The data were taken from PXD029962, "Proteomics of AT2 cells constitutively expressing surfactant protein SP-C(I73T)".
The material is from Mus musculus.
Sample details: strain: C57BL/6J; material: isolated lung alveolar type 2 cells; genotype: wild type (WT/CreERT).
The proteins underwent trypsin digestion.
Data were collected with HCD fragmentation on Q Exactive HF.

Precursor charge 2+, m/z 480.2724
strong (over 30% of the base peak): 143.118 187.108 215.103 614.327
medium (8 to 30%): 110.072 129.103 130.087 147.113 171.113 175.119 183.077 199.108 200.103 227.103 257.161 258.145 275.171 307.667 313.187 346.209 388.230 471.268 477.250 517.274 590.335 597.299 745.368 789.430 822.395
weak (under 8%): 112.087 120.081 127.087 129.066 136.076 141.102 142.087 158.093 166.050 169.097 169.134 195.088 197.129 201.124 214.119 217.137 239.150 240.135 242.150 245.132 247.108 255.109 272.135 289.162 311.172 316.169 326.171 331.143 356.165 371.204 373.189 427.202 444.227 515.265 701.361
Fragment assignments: 129.10 -> y1-H2O, 130.09 -> y1-NH3, 143.12 -> a2, 147.11 -> y1, 171.11 -> b2, 242.15 -> b3, 257.16 -> y2-H2O, 258.15 -> y2-NH3, 275.17 -> y2, 313.19 -> AQL internal, 316.17 -> LMA internal, 331.14 -> MAQ internal, 346.21 -> y3, 373.19 -> QLM internal, 444.23 -> AQLM internal, 471.27 -> precursor-H2O 2+, 477.25 -> y4, 590.34 -> y5, 701.36 -> y6-NH3, 789.43 -> y7
Leading candidate: AVAQLMAQK
Confidence in the match: near certain
Precursor mass error: +3.4 ppm; Share of listed intensity explained: 34%; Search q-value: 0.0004; Protein: 3-oxoacyl-[acyl-carrier-protein] reductase (Cbr4, Q91VT4); Residues: 17-25; Measured neutral mass: 958.530 Da
Looks chimeric with: DVMPEVNR, 2+, precursor 480.24. Ions: 175.12 -> y1, 215.10 -> b2, 289.16 -> y2, 388.23 -> y3, 517.27 -> y4, 614.33 -> y5, 745.37 -> y6